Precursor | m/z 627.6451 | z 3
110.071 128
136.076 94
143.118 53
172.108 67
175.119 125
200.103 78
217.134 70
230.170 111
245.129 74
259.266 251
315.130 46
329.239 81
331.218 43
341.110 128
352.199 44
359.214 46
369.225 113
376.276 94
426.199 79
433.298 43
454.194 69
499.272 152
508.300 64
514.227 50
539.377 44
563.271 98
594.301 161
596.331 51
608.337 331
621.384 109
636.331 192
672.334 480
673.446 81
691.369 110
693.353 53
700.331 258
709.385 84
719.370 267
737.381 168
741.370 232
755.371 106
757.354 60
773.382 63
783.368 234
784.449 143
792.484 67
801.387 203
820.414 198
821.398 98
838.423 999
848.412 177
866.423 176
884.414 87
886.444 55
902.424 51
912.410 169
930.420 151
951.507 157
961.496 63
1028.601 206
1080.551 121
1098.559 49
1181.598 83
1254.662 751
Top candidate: [+229.1629]-EM[+15.9949]GHTELPFYQQR
Probability correct: 99%
Alternatives: n/a
Backbone bonds with an ion: 9 of 12 | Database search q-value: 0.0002 | Protein match: Uncharacterized protein YjoA (yjoA, O34334) | Species: Bacillus subtilis
Assignments:
110.071 128 Imm-H
136.076 94 Imm-Y
143.118 53 ?
172.108 67 ?
175.119 125 y1
200.103 78 ?
217.134 70 ?
230.170 111 tag ion
245.129 74 ?
259.266 251 ?
315.130 46 ?
329.239 81 ?
331.218 43 a1
341.110 128 ?
352.199 44 ?
359.214 46 b1
369.225 113 ?
376.276 94 ?
426.199 79 ?
433.298 43 ?
454.194 69 ?
499.272 152 b3-CH4SO
508.300 64 ?
514.227 50 ?
539.377 44 ?
563.271 98 b3
594.301 161 y4
596.331 51 ?
608.337 331 ?
621.384 109 ?
636.331 192 b4-CH4SO
672.334 480 a4
673.446 81 ?
691.369 110 ?
693.353 53 ?
700.331 258 b4
709.385 84 ?
719.370 267 ?
737.381 168 b5-CH4SO
741.370 232 y5
755.371 106 ?
757.354 60 ?
773.382 63 ?
783.368 234 b5-H2O
784.449 143 ?
792.484 67 ?
801.387 203 ?
820.414 198 ?
821.398 98 y6-NH3
838.423 999 y6
848.412 177 ?
866.423 176 b6-CH4SO
884.414 87 ?
886.444 55 ?
902.424 51 a6
912.410 169 b6-H2O
930.420 151 b6
951.507 157 y7
961.496 63 ?
1028.601 206 ?
1080.551 121 y8
1098.559 49 ?
1181.598 83 y9
1254.662 751 ?

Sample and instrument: Sample: Bacillus subtilis PY79. Protease used: trypsin. The instrument used was Orbitrap Fusion.